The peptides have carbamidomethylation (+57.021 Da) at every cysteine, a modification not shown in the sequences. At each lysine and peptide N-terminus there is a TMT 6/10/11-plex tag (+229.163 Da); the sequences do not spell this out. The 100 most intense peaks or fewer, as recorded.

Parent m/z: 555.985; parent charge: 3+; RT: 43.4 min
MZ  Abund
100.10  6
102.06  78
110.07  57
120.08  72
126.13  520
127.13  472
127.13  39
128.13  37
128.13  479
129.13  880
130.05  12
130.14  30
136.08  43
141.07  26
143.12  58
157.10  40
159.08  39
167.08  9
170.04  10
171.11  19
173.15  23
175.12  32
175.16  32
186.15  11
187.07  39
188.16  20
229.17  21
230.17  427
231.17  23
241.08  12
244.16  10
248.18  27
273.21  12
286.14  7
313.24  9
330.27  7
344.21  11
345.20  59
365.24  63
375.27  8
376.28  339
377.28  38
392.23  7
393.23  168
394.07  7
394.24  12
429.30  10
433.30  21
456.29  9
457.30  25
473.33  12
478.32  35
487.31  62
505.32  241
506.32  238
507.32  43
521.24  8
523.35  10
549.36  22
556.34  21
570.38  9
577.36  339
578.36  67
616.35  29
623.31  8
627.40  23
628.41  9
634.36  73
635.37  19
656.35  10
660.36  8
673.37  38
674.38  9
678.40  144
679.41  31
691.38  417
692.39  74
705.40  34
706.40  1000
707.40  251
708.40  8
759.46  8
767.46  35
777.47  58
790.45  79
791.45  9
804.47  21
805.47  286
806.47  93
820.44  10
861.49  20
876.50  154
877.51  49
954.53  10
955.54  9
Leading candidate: YLAEVAVGEEK
Assignment confidence: 99%
Chemical formula: C70[13C]8H126N14[15N]2O23
Theoretical neutral mass: 1664.9391 Da
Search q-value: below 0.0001
Measured neutral mass: 1664.933 Da
Matched peaks: y(1) (376.28), y(2) (505.32), y(3) (634.36), y(4) (691.38), y(5) (790.45), y(6) (861.49), b(1) (393.23), b(3) (577.36), b(4) (706.40), b(5) (805.47), b(6) (876.50), y(2)-H2O (487.31), y(2)-H2O 2+ (244.16), y(3)-H2O (616.35), y(4)-H2O (673.37), a(1) (365.24), a(2) (478.32), a(3) (549.36), a(4) (678.40), a(5) (777.47), int VA-CO (143.12), int VG (157.10), int GE-CO (159.08), int VA (171.11), int GE (187.07), int VGE (286.14), imm. E (102.06), imm. Y (136.08), tag ion (230.17), tag reporter (126.13), tag reporter (127.13), tag reporter (127.13), tag reporter (128.13), tag reporter (128.13), tag reporter (129.13), tag reporter (130.14), tag ion M+1 (231.17), y(1) M+1 (377.28), b(1) M+1 (394.24), b(3) M+1 (578.36), y(3) M+1 (635.37), y(4)-H2O M+1 (674.38), a(4) M+1 (679.41), y(4) M+1 (692.39), b(4) M+1 (707.40), b(4) M+2 (708.40), y(5) M+1 (791.45), b(5) M+1 (806.47), b(6) M+1 (877.51)

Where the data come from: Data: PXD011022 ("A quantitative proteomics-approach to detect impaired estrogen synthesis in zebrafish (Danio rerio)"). Biological source: Danio rerio. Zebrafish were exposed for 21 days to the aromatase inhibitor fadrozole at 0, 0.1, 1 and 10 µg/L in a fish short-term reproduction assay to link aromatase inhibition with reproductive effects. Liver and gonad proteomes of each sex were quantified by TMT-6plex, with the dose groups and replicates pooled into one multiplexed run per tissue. The sample: material: testis; time: 21 days exposure. The protease here was trypsin. Acquisition was done on Q Exactive.